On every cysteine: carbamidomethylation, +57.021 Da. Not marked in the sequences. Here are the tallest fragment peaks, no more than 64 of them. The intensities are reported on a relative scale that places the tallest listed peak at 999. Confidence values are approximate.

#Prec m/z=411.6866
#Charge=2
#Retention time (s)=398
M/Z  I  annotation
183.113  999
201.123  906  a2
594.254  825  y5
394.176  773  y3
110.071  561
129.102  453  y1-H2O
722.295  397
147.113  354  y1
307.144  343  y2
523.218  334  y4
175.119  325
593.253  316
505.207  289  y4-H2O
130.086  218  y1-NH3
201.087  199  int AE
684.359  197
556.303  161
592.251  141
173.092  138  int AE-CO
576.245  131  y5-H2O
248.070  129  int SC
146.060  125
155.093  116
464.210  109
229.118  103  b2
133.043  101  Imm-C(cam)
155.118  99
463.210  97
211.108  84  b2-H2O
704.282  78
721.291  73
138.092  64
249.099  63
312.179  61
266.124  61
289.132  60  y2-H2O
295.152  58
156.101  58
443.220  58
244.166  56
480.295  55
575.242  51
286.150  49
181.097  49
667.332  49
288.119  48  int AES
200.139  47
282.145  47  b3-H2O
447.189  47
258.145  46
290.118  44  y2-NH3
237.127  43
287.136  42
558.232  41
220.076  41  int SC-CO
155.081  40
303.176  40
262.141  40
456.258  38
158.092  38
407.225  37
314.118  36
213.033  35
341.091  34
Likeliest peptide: EVAESCK
P(correct): 99%
Next best: -
Calculated mass: 821.3589 Da
Matched intensity: 52%
Cleavages seen: 5 of 6
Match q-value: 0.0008
Protein: Isocitrate dehydrogenase [NAD] subunit alpha, mitochondrial (IDH3A, P50213)
Residues the ladder does not order: E1-V2

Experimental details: The biological material was derived from Homo sapiens. Recorded for this sample: strain: HEK293T; material: cells; genotype: control vector; treatment: control (empty vector); extract: anti-Flag immunoprecipitation. Peptides were generated by digestion with trypsin. Data were collected with HCD fragmentation on Orbitrap Fusion Lumos.